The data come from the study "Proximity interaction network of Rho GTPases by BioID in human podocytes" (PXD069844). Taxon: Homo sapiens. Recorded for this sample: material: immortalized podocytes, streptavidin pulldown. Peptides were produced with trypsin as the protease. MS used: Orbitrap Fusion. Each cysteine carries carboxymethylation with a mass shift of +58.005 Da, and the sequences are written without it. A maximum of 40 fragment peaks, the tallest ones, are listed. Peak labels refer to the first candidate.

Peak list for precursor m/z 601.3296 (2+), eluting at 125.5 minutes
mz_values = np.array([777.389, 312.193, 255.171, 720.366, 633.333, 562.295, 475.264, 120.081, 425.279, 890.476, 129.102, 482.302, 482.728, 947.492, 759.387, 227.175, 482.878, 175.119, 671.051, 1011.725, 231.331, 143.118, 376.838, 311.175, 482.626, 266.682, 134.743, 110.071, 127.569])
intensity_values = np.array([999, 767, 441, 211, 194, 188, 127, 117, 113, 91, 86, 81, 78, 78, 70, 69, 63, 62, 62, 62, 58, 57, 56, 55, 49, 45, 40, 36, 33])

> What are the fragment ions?
- 175.12: y1 +R
- 633.33: b5
- 720.37: b6 +S
- 777.39: b7 +G
- 890.48: b8 +L
- 759.39: b7-H2O
- 110.07: immonium H

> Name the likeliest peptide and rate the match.
MYPKLSGLHR (90%)

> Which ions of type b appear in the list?
b5, b6, b7 and b8.

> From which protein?
Neuron navigator 1 (NAV1, Q8NEY1), residues 874 to 883.